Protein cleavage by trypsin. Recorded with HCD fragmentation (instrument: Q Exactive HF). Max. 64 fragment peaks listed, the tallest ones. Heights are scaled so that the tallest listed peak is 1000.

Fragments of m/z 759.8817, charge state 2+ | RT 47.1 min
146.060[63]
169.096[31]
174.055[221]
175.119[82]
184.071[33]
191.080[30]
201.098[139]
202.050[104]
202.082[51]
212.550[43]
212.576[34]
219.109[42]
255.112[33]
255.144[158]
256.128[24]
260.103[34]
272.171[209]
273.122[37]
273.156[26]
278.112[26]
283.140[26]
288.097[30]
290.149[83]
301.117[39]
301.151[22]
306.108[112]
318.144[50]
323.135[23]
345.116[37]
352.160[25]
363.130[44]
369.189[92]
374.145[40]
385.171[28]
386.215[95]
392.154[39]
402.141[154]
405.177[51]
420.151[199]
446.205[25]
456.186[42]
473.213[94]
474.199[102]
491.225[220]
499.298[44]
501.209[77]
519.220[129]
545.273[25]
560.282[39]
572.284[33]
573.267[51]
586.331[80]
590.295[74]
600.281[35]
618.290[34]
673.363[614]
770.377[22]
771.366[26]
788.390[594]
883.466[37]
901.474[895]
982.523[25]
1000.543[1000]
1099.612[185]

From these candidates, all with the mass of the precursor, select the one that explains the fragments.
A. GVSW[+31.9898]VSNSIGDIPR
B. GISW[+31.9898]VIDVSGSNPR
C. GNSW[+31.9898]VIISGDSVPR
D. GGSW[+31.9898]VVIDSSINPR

D
Totals of matched b and y ions: 2 for A, 3 for B, 2 for C and 14 for D.

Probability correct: 0.90
Ions assigned: y1 = 175.119 | b3-H2O = 184.071 | b3 = 202.082 | y2-NH3 = 255.144 | y2 = 272.171 | int(SW[+31.9898]-CO) = 278.112 | int(SW[+31.9898]-H2O) = 288.097 | int(W[+31.9898]V-CO) = 290.149 | int(SW[+31.9898]) = 306.108 | int(W[+31.9898]V) = 318.144 | int(GSW[+31.9898]) = 363.130 | y3-NH3 = 369.189 | y3 = 386.215 | a4 = 392.154 | b4-H2O = 402.141 | int(SW[+31.9898]V) = 405.177 | b4 = 420.151 | a5 = 491.225 | y4 = 499.298 | b5-H2O = 501.209 | b5 = 519.220 | y5 = 586.331 | a6 = 590.295 | b6-H2O = 600.281 | b6 = 618.290 | y6 = 673.363 | y7-H2O = 770.377 | y7-NH3 = 771.366 | y7 = 788.390 | y8-H2O = 883.466 | y8 = 901.474 | y9-H2O = 982.523 | y9 = 1000.543 | y10 = 1099.612